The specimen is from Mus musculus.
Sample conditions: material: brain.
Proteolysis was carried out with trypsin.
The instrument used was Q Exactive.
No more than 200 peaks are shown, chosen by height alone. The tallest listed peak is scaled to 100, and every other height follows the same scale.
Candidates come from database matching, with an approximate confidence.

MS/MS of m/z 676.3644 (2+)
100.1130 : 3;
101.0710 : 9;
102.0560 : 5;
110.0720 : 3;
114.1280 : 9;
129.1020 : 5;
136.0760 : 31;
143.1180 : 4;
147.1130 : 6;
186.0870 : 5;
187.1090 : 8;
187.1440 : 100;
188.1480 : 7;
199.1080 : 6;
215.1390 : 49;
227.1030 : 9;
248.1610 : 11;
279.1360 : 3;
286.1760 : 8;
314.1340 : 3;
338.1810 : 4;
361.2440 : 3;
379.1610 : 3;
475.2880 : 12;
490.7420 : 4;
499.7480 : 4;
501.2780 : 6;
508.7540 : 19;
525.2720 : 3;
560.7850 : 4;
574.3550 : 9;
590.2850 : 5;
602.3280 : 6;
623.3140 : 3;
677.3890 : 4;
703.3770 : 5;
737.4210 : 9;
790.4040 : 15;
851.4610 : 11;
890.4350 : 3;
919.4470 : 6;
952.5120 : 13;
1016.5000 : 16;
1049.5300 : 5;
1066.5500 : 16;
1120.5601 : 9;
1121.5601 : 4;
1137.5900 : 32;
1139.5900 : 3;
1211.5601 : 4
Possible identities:
#1 TLANTNYVNITK | 99%
Molecular formula: C59H98N16O20
Calculated mass: 1350.7143 Da
Error: -0.1 ppm
Share of listed intensity explained: 68%
Backbone bonds with an ion: 10 of 11
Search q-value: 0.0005
Species: Mus musculus
Fragment matches: 147.1130 is y1+, 248.1610 is y2+, 361.2440 is y3+, 475.2880 is y4+, 574.3550 is y5+, 737.4210 is y6+, 851.4610 is y7+, 952.5120 is y8+, 1066.5500 is y9+, 1137.5900 is y10+, 215.1390 is b2+, 286.1760 is b3+, 129.1020 is y1-H2O+, 1049.5300 is y9-NH3+, 525.2720 is y9-NH3++, 1120.5601 is y10-NH3+, 560.7850 is y10-NH3++, 187.1440 is a2+, 186.0870 is internal-AN, 379.1610 is internal-TNY, 136.0760 is imm(Y), 188.1480 is a2+ isotope, 1121.5601 is y10-NH3+ isotope